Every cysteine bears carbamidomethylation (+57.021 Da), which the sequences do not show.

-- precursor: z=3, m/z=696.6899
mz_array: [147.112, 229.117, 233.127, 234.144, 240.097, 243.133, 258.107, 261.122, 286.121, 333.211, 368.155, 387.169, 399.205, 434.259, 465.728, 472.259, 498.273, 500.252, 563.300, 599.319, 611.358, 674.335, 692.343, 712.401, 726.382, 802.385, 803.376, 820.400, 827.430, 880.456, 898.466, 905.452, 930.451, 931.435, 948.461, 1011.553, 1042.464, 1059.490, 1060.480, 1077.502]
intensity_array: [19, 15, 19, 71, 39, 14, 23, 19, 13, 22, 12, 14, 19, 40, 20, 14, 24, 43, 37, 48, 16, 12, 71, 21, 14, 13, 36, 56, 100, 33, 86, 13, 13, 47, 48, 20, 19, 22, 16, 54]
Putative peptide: TPMGIVLDALEQQEETVSK
Match confidence: 99%
Next best: none
PTMs: none
Monoisotopic mass: 2087.0456 Da
Share of listed intensity explained: 92%
Bond coverage: 15 of 18
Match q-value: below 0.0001
Source protein: PRA1 family protein (ARL6IP5, A0A8C0S516)
Residues: 160-178
Species: Canis lupus
Observed mass: 2087.048 Da
Residues whose order the peaks leave open: T1-G4
What each peak is: {"147.112": "y1", "229.117": "int. LD", "234.144": "y2", "240.097": "int. EQ-H2O", "243.133": "int. LE", "258.107": "int. EQ", "286.121": "int. PMG", "333.211": "y3", "387.169": "b4", "399.205": "int. PMGI", "434.259": "y4", "465.728": "y8-H2O(2+)", "472.259": "a5", "498.273": "int. PMGIV", "500.252": "b5", "563.300": "y5", "599.319": "b6", "611.358": "int. PMGIVL", "674.335": "y6-H2O", "692.343": "y6", "712.401": "b7", "802.385": "y7-H2O", "803.376": "y7-NH3", "820.400": "y7", "827.430": "b8", "880.456": "b9-H2O", "898.466": "b9", "930.451": "y8-H2O", "931.435": "y8-NH3", "948.461": "y8", "1011.553": "b10", "1059.490": "y9-H2O", "1060.480": "y9-NH3", "1077.502": "y9"}

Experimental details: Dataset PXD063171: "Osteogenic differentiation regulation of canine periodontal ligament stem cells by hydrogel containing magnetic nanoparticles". Sample species: Canis lupus lupus. Conditions of this sample: material: periodontal ligament stem cells. The sample was digested using trypsin. The instrument in this experiment was Q Exactive.